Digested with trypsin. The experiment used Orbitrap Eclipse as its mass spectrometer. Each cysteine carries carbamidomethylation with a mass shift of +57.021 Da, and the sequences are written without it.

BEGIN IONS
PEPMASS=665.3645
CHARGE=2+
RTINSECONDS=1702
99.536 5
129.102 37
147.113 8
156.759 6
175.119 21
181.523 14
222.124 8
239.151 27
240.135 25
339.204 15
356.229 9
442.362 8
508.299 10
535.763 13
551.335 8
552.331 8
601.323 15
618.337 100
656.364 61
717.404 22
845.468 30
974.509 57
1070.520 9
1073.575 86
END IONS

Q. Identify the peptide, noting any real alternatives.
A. QKVEQVPQAFR
Confidence: fairly high, 90%
Alternative assignments: none

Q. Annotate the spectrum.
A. y(1) = 175.119 | y(5) = 618.337 | y(6) = 717.404 | y(7) = 845.468 | y(8) = 974.509 | y(9) = 1073.575 | b(3) = 356.229 | b(2)-H2O = 239.151 | b(2)-NH3 = 240.135 | b(3)-NH3 = 339.204 | precursor-H2O^2 = 656.364

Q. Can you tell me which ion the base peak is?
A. Ion: y(5). m/z: 618.337. Corresponds to the last 5 residues (PQAFR), charge 1+.